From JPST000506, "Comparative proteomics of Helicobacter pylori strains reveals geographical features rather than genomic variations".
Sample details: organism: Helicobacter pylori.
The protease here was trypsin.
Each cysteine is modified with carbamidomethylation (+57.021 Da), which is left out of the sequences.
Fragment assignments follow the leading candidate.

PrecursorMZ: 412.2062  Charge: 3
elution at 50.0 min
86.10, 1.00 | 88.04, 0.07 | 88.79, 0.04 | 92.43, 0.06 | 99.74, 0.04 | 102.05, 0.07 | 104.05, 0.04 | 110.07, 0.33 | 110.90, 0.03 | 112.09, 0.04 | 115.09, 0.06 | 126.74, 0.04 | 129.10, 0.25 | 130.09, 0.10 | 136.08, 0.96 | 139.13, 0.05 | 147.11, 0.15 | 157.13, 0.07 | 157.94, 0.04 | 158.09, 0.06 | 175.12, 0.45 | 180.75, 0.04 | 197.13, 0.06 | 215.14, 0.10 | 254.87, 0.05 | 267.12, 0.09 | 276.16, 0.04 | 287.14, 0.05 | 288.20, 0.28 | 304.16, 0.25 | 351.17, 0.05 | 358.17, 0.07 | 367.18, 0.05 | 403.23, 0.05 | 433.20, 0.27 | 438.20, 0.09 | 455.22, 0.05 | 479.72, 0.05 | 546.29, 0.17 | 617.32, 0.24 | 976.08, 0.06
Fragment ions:
175.12,y1
304.16,y2
433.20,y3
546.29,y4
617.32,y5
358.17,b3
455.22,b4
158.09,y1-17
287.14,y2-17
438.20,b4-17
88.04,a1
86.10,Imm-L/I
102.05,Imm-E
112.09,Imm-R-17
136.08,Imm-Y
Rank 1: DKNPYALEER (0.99)
PTMs: none; Chemical formula: C53H83N15O19; Calculated mass: 1233.5990 Da; Explained intensity: 64%; Bond coverage: 7 of 9